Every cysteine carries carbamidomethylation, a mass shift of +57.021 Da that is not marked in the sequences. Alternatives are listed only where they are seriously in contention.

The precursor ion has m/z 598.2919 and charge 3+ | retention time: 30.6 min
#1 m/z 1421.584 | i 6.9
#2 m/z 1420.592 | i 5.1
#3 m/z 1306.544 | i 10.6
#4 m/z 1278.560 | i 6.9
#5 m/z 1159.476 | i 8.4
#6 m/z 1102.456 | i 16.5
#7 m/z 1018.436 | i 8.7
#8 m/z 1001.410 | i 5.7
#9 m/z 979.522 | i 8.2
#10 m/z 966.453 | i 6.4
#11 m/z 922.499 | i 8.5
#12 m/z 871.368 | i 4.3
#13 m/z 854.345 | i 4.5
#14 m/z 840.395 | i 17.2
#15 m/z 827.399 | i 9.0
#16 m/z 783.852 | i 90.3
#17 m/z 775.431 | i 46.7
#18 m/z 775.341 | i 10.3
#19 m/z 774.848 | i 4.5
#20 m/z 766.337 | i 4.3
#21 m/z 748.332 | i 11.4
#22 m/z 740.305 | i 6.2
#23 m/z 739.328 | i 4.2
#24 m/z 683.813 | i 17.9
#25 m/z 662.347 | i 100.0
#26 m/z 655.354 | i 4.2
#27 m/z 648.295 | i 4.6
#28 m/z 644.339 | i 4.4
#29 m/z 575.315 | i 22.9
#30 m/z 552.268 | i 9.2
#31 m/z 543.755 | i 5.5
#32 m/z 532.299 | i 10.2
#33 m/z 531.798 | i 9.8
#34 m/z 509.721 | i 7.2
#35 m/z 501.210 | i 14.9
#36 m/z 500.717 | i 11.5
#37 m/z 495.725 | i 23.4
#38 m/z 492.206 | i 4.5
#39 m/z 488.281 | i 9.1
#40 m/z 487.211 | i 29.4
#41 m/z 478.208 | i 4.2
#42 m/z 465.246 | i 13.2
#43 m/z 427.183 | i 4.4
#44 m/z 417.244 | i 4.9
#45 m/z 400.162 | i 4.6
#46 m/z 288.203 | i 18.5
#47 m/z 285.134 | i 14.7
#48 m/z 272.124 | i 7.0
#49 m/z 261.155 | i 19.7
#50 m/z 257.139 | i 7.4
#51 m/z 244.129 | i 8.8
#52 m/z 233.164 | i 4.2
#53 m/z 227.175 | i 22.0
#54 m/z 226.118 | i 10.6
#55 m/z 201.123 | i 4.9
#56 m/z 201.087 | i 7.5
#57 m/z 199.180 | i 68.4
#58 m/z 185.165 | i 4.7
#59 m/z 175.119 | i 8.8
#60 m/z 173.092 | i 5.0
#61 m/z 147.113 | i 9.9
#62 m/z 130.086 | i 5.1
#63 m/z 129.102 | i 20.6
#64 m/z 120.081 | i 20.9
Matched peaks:
  120.081 immonium F
  175.119 y1
  257.139 a2
  285.134 b2
  288.203 y2
  400.162 b3
  417.244 y3
  427.183 b8-H2O 2+
  488.281 y4
  500.717 b9-H2O 2+
  501.210 b9-NH3 2+
  509.721 b9 2+
  575.315 y5
  644.339 y6-H2O
  662.347 y6
  775.431 y7
  854.345 b8-NH3
  871.368 b8
  922.499 y8
  979.522 y9
  1001.410 b9-NH3
  1018.436 b9
Plausible peptides:
- HFDKDGNGFISSAELR, probability 99%
Mods: none; Calculated mass: 1791.8540 Da; Matched intensity: 38%; Backbone bonds with an ion: 11 of 15; Observed mass: 1791.854 Da; Order taken from the database: H1-F2, K4-N7

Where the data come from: The peptides result from digestion with trypsin. Instrument | Orbitrap Fusion.